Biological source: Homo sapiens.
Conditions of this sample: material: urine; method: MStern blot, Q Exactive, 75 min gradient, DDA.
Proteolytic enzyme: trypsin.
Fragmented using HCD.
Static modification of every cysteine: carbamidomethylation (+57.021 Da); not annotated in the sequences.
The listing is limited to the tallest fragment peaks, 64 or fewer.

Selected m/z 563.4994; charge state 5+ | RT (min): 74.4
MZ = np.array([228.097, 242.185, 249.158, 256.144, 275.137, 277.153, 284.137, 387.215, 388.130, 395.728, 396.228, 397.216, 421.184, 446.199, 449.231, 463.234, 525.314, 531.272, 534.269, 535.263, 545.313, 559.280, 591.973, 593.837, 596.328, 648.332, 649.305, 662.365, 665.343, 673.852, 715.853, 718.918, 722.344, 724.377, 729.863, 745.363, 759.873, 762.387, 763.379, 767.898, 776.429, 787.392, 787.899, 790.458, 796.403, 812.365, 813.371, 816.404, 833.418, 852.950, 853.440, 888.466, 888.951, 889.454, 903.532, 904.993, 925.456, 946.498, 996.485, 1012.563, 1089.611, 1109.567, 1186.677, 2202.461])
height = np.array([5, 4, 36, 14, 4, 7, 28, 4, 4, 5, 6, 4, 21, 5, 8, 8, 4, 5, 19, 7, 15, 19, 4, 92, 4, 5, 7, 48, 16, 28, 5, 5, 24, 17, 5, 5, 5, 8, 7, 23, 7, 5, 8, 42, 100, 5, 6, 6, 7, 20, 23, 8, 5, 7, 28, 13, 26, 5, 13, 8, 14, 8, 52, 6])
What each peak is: 421.184 = y3 +MDR, 534.269 = y4 +I, 662.365 = y5 +K, 790.458 = y6 +K, 395.728 = y6^2, 903.532 = y7 +L, 1089.611 = y8 +W, 545.313 = y8^2, 1186.677 = y9 +P, 593.837 = y9^2, 396.228 = y9^3, 673.852 = y10^2 +C, 724.377 = y11^2 +T, 767.898 = y12^2 +S, 796.403 = y13^2 +G, 531.272 = y13^3, 852.950 = y14^2 +I, 888.466 = y15^2 +A, 277.153 = b2 +IY, 925.456 = b7, 463.234 = b7^2, 1109.567 = b9 +LA, 387.215 = y6-NH3^2, 665.343 = y10-NH3^2, 715.853 = y11-NH3^2, 787.392 = y13-H2O^2, 787.899 = y13-NH3^2, 249.158 = a2, 242.185 = int. LK, 256.144 = int. PW-CO, 284.137 = int. PW, 525.314 = int. PWLK, 535.263 = int. YGKW
Leading candidate: IYGKWYNLAIGSTCPWLKKIMDR
Conf.: strong
Close rivals: none
Formula: C131H201N33O32S2; Intensity explained: 75%; From protein: Protein AMBP (AMBP, P02760); Measured neutral mass: 2812.461 Da